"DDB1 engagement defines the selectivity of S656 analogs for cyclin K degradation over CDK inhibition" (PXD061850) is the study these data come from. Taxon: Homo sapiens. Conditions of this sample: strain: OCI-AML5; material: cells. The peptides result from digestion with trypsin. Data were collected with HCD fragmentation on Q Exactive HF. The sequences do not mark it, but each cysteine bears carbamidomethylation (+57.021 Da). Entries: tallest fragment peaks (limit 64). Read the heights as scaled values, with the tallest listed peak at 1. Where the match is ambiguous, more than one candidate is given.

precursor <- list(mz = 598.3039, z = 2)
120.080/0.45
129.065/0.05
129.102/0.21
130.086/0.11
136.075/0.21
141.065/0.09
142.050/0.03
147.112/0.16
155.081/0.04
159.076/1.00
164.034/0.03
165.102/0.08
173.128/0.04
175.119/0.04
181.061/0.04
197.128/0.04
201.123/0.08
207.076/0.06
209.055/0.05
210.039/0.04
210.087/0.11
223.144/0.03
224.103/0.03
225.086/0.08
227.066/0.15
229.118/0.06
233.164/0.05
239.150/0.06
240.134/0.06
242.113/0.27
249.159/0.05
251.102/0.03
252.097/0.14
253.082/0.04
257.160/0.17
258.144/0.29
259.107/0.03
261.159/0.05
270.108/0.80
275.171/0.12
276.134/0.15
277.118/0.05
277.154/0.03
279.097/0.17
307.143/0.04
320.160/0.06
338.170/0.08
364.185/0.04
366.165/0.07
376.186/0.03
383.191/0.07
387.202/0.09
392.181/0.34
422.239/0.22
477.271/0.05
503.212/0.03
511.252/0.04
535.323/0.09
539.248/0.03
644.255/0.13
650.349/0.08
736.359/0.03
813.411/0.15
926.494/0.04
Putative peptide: [+26.0157]-DQIYDIFQK
Confidence: leaning
Peak assignments:
120.080 → imm. F
129.102 → y1-H2O
130.086 → y1-NH3
136.075 → imm. Y
142.050 → b1
147.112 → y1
201.123 → int. DI-CO
229.118 → int. DI
233.164 → int. IF-CO
242.113 → a2
249.159 → int. IY-CO
251.102 → int. YD-CO
252.097 → b2-H2O
253.082 → b2-NH3
257.160 → y2-H2O
258.144 → y2-NH3
261.159 → int. IF
270.108 → b2
275.171 → y2
276.134 → int. FQ
277.154 → int. IY
279.097 → int. YD
366.165 → b3-NH3
376.186 → int. DIF
383.191 → b3
392.181 → int. IYD
422.239 → y3
535.323 → y4
539.248 → int. YDIF
644.255 → b5-NH3
650.349 → y5
813.411 → y6
926.494 → y7